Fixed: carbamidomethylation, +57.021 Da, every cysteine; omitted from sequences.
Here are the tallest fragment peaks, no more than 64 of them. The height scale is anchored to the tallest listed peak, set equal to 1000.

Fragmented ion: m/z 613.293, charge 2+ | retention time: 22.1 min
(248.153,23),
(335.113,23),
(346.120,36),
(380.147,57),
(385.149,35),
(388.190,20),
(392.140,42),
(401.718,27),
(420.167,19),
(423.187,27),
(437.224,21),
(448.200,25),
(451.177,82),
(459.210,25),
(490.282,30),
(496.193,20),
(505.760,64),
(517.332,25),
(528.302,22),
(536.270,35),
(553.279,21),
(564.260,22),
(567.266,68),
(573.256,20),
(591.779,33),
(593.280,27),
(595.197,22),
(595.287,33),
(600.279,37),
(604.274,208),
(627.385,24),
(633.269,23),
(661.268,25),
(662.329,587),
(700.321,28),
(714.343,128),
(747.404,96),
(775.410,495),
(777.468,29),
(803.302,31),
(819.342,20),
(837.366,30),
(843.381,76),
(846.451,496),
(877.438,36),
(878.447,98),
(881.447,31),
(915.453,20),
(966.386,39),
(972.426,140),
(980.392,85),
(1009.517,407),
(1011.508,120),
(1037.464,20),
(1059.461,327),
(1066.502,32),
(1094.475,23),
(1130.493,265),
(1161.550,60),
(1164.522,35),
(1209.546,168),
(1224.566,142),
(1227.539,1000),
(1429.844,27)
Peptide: SEYALGDTLEK (99%)
Elemental formula: C53H84N12O21 | Intensity explained: 36% | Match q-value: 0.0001 | Measured neutral mass: 1224.571 Da | Order taken from the database: S1-E2, G6-D7, L9-K11
Ion assignments: y4 (490.28), y6 (662.33), y7 (775.41), y8 (846.45), y9 (1009.52), b3 (380.15), b4 (451.18), b5 (564.26), b8 (837.37), b8-H2O (819.34), a5 (536.27)

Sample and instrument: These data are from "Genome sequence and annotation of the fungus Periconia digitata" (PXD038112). Organism(s): Periconia digitata. The sample: strain: Y3 (CNCM I-4278); material: mycelium. The digest was prepared with trypsin. The spectra were recorded on timsTOF Pro.